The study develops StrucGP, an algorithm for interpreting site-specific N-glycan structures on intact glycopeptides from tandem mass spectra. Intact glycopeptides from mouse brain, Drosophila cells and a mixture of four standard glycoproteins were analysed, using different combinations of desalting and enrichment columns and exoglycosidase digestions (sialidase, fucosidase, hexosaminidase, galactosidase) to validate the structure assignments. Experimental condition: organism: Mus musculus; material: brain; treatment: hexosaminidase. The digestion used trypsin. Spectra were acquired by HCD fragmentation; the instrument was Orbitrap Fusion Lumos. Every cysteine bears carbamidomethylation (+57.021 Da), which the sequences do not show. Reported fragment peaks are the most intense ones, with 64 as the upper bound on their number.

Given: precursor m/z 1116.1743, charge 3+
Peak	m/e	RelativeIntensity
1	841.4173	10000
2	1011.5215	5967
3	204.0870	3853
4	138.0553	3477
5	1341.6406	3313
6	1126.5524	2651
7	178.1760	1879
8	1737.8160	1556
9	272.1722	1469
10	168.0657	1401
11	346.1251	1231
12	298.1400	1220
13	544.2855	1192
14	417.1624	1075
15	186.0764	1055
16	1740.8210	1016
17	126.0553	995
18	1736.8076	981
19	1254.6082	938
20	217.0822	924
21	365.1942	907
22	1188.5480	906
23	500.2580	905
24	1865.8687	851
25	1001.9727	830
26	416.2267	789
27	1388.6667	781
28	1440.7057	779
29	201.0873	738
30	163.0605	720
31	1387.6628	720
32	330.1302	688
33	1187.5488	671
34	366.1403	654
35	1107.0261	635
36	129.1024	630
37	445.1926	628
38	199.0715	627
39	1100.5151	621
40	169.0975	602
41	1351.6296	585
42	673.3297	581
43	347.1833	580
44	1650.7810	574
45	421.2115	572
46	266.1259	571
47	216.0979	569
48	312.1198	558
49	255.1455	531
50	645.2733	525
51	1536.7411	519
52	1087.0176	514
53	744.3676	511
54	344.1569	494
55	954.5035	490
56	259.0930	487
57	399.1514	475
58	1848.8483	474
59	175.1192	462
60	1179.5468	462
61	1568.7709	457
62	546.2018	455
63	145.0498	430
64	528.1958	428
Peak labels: y_1 +R at 175.1192, y_2 +P at 272.1722, y_4 +GS at 416.2267, y_5 +Q at 544.2855, y_6 +E at 673.3297, y_7 +A at 744.3676, y_8 +P at 841.4173, y_8++ at 421.2115, y_9 +L at 954.5035, y_10 +G at 1011.5215, y_11 +N(deam) at 1126.5524, y_12 +Q at 1254.6082, y_13 +S at 1341.6406, y_14 +V at 1440.7057, y_15 +Q at 1568.7709, y_17 +GD at 1740.8210, y_22++ at 1179.5468, y_25++ +SQQ(deam) at 1351.6296, b_4 at 445.1926, b_6 +AE at 645.2733, y_2-NH3 at 255.1455, b_2-H2O at 169.0975, b_3-H2O at 298.1400, int. SE-H2O at 199.0715, int. EA at 201.0873, int. SQ at 216.0979, int. SE at 217.0822, int. EE at 259.0930, int. EEA-H2O at 312.1198, int. EEA at 330.1302, int. SEE at 346.1251, int. SEEA at 417.1624
Leading candidate: VSEEAESQQ(deam)WDTSKGDQVSQN(deam)GLPAEQGSPR
P(correct): 45%
Other contenders: VSEEAESQ(deam)QWDTSKGDQVSQN(deam)GLPAEQGSPR, 40%; VSEEAESQQWDTSKGDQVSQN(deam)GLPAEQGSPR picked at isotope +1, 10%
Source protein: Spectrin beta chain, non-erythrocytic 1 (Sptbn1, Q62261)
Position in protein: 2109-2139